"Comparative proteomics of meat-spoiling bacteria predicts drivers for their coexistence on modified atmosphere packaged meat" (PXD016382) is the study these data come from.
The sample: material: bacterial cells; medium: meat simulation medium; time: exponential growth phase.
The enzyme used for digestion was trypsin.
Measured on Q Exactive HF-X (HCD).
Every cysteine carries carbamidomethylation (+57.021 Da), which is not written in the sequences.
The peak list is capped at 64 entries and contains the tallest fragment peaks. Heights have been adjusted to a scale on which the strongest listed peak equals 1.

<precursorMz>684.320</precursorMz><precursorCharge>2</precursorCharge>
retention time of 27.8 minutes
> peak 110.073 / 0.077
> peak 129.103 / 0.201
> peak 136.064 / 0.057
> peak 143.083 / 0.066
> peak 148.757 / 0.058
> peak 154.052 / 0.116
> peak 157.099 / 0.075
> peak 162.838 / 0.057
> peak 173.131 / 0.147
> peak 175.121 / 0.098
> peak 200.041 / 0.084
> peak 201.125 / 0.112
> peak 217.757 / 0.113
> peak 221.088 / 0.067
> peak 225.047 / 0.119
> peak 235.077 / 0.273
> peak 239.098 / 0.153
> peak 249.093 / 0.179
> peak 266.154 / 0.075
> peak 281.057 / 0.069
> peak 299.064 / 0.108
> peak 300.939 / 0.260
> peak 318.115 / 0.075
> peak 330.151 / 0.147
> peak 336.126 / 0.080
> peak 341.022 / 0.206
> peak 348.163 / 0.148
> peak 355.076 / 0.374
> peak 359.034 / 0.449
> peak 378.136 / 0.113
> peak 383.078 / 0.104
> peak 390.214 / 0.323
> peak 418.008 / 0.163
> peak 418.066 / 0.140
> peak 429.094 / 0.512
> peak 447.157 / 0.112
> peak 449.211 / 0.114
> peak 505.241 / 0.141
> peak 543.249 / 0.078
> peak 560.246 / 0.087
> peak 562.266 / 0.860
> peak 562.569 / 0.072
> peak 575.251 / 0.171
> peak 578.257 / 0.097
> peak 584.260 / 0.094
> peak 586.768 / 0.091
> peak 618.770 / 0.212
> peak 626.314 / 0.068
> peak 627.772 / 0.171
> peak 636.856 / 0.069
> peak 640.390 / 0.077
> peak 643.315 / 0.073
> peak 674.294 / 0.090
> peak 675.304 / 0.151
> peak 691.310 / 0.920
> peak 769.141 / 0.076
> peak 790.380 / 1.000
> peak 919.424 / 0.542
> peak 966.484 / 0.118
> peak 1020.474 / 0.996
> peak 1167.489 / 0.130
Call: ISM[Oxidation]TEVEGDNTR
Chance of being right: 99%
Mods: oxidation on M3; Chemical formula: C53H90N16O24S; From protein: Pyruvate kinase (pyk, A0AAW9JYQ7); Position in protein: 92-103; Species: Carnobacterium maltaromaticum; Observed mass: 1366.625 Da
Fragment matches: [(790.380, "y7"), (1020.474, "y9"), (691.310, "y6"), (562.266, "y5"), (919.424, "y8"), (390.214, "y3"), (235.077, "internal SM[Oxidation]"), (618.770, "y11-H2O++"), (249.093, "internal M[Oxidation]T"), (575.251, "y10-H2O++"), (627.772, "y11++"), (348.163, "b3"), (330.151, "b3-H2O"), (173.131, "a2"), (505.241, "y4"), (449.211, "b4"), (378.136, "internal M[Oxidation]TE"), (201.125, "b2"), (175.121, "y1"), (578.257, "b5"), (584.260, "y10++"), (560.246, "b5-H2O"), (336.126, "internal SM[Oxidation]T"), (318.115, "internal SM[Oxidation]T-H2O")]